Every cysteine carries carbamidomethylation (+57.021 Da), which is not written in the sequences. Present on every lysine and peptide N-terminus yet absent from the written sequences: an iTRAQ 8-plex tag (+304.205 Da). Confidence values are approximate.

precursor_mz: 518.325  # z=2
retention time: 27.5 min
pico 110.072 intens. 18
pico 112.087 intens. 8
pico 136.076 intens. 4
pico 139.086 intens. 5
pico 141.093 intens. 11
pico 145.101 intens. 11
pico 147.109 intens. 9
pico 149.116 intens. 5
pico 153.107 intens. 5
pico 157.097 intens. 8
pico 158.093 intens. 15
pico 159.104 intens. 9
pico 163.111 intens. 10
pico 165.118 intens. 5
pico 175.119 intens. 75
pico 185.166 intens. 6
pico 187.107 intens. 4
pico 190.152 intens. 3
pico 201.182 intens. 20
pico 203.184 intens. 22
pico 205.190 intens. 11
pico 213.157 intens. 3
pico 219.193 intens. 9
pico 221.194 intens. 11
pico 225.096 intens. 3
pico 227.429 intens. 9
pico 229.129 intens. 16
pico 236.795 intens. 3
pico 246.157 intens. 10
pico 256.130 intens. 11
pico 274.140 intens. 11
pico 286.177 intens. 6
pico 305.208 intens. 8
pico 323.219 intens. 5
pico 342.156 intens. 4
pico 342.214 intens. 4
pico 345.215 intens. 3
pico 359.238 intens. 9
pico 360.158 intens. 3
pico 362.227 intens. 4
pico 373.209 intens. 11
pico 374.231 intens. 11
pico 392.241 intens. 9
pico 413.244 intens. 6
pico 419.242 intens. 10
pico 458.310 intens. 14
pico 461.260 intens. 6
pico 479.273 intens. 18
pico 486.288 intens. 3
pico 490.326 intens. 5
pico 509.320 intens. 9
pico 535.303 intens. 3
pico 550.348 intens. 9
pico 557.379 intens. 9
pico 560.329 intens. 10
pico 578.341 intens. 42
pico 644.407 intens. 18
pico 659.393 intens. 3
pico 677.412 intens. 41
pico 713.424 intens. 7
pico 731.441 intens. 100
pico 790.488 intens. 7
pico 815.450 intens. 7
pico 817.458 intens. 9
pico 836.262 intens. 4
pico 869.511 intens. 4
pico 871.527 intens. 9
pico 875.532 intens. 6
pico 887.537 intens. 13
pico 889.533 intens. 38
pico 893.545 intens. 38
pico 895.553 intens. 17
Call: SSVVIAR (99%)
Mods: only the fixed ones; Share of listed intensity explained: 38%; Measured neutral mass: 1034.635 Da
Annotated peaks: Imm-R-17 at 112.09 | y1-17 at 158.09 | y1 at 175.12 | y2-17 at 229.13 | y2 at 246.16 | internal SVV at 286.18 | y3-17 at 342.21 | y3 at 359.24 | b1 at 392.24 | y4 at 458.31 | b2-18 at 461.26 | b2 at 479.27 | precursor-18^2 at 509.32 | a3 at 550.35 | y5 at 557.38 | b3-18 at 560.33 | b3 at 578.34 | y6 at 644.41 | b4-18 at 659.39 | b4 at 677.41 | b5 at 790.49

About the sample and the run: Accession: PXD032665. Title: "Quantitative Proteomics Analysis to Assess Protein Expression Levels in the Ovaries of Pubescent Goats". Sample source (organism): Capra hircus. Experimental condition: strain: Anhui white goat; material: ovary; itraq mix: prepubertal and pubertal ovaries. Proteolysis: trypsin. These spectra were measured on Q Exactive HF.